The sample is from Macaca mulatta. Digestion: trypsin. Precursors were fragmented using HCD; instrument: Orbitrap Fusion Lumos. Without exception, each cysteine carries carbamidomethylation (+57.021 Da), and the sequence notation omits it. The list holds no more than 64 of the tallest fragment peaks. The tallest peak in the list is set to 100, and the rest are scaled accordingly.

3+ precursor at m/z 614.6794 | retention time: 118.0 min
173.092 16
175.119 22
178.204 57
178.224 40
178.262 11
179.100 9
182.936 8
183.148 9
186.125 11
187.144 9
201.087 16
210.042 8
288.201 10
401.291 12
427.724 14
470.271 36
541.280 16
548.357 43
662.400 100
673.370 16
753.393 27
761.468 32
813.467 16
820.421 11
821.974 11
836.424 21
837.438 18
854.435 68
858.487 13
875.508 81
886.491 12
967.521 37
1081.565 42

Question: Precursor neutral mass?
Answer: A neutral mass of 1841.016 Da follows from (m/z − 1.00728) × 3.

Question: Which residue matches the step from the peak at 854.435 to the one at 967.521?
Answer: The interval measures 113.086 and matches leucine or isoleucine (L/I), residue mass 113.084.

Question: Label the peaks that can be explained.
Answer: 173.092 = a2, 175.119 = y1, 201.087 = b2, 288.201 = y2, 401.291 = y3, 427.724 = b8(2+), 470.271 = b4, 541.280 = b10(2+), 548.357 = y4, 662.400 = y5, 753.393 = b7, 761.468 = y6, 836.424 = b8-H2O, 854.435 = b8, 858.487 = y7-NH3, 875.508 = y7, 967.521 = b9, 1081.565 = b10

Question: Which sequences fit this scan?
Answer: AELRPGETLNVNFLLR - confident

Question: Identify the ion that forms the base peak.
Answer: Peak m/z 662.400 -> y5: the last 5 residues (NFLLR), charge 1+.

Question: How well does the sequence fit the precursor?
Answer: The mass error is +0.2 ppm, as the calculated m/z is 614.6793.

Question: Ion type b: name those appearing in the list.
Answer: b2, b4, b7, b8, b9 and b10.